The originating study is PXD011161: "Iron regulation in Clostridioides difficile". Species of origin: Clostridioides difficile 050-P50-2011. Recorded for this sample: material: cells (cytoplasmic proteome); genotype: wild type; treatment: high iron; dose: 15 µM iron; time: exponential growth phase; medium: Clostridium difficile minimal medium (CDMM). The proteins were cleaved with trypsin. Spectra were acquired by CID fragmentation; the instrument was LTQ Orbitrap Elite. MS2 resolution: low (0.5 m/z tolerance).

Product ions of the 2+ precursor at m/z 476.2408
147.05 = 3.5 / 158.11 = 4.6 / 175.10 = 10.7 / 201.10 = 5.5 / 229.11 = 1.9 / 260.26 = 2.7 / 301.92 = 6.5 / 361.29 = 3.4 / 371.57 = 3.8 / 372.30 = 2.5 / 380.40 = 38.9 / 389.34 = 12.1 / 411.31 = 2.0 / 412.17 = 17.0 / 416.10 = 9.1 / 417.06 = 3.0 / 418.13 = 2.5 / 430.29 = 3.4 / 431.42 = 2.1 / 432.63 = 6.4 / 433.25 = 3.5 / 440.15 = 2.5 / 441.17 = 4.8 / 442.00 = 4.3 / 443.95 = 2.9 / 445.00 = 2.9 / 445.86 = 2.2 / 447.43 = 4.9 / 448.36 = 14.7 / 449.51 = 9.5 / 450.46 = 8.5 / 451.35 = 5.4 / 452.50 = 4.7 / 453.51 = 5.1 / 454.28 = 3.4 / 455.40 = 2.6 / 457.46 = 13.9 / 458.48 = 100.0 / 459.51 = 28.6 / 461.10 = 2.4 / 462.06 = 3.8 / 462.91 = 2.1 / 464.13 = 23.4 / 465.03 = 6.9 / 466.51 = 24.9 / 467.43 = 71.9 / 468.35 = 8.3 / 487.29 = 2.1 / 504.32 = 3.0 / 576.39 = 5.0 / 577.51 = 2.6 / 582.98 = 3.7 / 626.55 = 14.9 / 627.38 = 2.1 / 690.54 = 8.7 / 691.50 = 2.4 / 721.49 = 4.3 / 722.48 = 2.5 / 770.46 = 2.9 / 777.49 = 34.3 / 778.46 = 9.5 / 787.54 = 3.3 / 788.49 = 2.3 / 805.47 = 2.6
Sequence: SSSNQSTIK (99%)
Mods: none
Formula: C37H66N12O17
Precursor error: +0.2 ppm
Matched intensity: 38%
Precursor neutral mass: 950.467 Da
Peak assignments:
175.10 → b2
260.26 → y2
361.29 → y3
380.40 → y7-18(2+)
389.34 → y7(2+)
430.29 → y4-18
448.36 → y4
467.43 → p-18(2+)
487.29 → b5-17
504.32 → b5
576.39 → y5
577.51 → y5 isotope
690.54 → y6
691.50 → y6 isotope
777.49 → y7
778.46 → y7 isotope
787.54 → b8-18
805.47 → b8